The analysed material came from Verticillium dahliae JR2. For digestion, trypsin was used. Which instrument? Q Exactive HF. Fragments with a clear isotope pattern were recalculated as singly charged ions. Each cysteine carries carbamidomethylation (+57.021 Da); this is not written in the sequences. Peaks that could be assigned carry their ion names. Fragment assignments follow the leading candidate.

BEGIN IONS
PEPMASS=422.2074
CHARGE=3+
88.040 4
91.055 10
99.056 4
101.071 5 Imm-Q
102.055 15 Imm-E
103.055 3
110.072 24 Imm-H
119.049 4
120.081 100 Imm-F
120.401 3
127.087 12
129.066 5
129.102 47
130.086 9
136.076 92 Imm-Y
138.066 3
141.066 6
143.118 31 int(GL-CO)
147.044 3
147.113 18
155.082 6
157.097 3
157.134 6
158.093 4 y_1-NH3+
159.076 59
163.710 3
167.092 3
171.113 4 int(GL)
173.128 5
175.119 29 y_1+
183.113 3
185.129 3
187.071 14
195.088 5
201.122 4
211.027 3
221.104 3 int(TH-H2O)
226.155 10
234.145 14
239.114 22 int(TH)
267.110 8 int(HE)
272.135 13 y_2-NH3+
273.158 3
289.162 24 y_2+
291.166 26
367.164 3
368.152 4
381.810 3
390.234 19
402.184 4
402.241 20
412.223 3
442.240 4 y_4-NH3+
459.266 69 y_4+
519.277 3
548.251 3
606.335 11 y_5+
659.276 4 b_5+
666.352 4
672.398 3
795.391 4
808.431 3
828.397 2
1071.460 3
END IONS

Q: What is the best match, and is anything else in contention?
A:
1) YTHEQFGLNR: 0.99

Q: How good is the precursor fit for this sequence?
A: The calculated m/z comes out at 422.2072, for an error of +0.6 ppm.

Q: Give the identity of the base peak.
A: That peak, m/z 120.081, is Imm-F: the immonium ion of phenylalanine.